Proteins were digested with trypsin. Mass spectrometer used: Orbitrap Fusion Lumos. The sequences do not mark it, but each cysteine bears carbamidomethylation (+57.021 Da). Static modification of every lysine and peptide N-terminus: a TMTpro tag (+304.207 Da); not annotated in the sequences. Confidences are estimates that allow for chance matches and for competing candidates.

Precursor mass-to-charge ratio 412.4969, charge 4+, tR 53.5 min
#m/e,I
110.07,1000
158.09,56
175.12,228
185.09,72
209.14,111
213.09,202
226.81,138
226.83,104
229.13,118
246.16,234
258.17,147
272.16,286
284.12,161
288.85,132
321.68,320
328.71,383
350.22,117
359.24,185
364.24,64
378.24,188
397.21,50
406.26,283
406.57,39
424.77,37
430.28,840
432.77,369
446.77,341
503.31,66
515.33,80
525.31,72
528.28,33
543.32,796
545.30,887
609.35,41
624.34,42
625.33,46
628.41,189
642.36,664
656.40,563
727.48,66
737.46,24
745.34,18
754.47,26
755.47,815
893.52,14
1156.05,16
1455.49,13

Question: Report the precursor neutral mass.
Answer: Neutral mass: 1645.958 Da; formula: (m/z − 1.00728) × 4.

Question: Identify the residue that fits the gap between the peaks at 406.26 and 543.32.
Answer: A gap of 137.06 fits histidine (H), residue mass 137.06.

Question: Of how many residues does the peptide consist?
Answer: A total of 12 residues.

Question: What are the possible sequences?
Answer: THIVHLPDAIAR
Estimated probability: 0.99
Lower-ranked matches: -

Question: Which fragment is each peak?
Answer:
110.07	imm(H)
158.09	y1-NH3
175.12	y1
185.09	PD-CO internal
213.09	PD internal
229.13	y2-NH3
246.16	y2
272.16	b2^2
284.12	PDA internal
321.68	y6^2
328.71	b3^2
350.22	HIV internal
359.24	y3
378.24	b4^2
397.21	LPDA internal
406.26	b1
406.57	b8^3
430.28	y4
446.77	b5^2
503.31	b6^2
515.33	a2
525.31	b2-H2O
528.28	y5-NH3
543.32	b2
545.30	y5
609.35	b8^2
624.34	y6-H2O
625.33	y6-NH3
628.41	a3
642.36	y6
656.40	b3
727.48	a4
737.46	b4-H2O
755.47	b4

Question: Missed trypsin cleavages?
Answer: Missed sites: 0.

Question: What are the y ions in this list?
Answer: y1, y2, y3, y4, y5 and y6.

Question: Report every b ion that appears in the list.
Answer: b1, b2, b3, b4, b5, b6 and b8.